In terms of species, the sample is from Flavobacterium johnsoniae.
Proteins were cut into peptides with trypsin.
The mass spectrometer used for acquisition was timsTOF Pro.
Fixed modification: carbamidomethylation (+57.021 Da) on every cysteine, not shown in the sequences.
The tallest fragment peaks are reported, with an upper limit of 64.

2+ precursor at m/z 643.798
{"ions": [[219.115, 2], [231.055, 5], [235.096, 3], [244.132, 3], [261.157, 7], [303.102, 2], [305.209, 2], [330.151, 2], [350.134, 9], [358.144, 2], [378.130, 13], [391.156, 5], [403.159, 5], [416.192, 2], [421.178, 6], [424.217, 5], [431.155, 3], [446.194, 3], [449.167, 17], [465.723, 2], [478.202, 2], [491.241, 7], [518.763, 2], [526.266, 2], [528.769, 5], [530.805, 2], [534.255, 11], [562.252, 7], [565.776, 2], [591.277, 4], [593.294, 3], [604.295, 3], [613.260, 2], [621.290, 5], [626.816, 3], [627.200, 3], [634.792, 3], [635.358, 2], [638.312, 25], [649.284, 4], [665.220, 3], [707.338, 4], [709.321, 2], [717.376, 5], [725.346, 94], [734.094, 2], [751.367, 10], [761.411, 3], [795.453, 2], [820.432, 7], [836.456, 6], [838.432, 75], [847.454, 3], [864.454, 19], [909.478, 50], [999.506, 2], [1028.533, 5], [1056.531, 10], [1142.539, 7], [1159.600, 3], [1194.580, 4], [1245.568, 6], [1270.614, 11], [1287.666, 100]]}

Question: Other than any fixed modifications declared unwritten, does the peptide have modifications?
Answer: Yes, it is modified: deamidation on N1.

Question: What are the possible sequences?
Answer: N[Deamidated]DFALSFNETK
Confidence in the match: 0.98

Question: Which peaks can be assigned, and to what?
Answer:
| m/z | ion |
|---|---|
| 219.115 | FA internal |
| 350.134 | a3 |
| 378.130 | b3 |
| 431.155 | b4-H2O |
| 449.167 | b4 |
| 491.241 | y4 |
| 528.769 | y9++ |
| 534.255 | a5 |
| 562.252 | b5 |
| 621.290 | y5-NH3 |
| 634.792 | p-H2O++ |
| 638.312 | y5 |
| 649.284 | b6 |
| 707.338 | y6-H2O |
| 725.346 | y6 |
| 838.432 | y7 |
| 909.478 | y8 |
| 1056.531 | y9 |

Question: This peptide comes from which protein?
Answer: Iron complex outermembrane recepter protein (SAMN05444388_101451, A0A1M5GK54), residues 765 to 775.

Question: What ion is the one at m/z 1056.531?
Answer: At m/z 1056.531: y9, corresponding to the last 9 residues (FALSFNETK), charge 1+.

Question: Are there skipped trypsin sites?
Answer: Zero.

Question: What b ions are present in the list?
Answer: b3, b4, b5 and b6.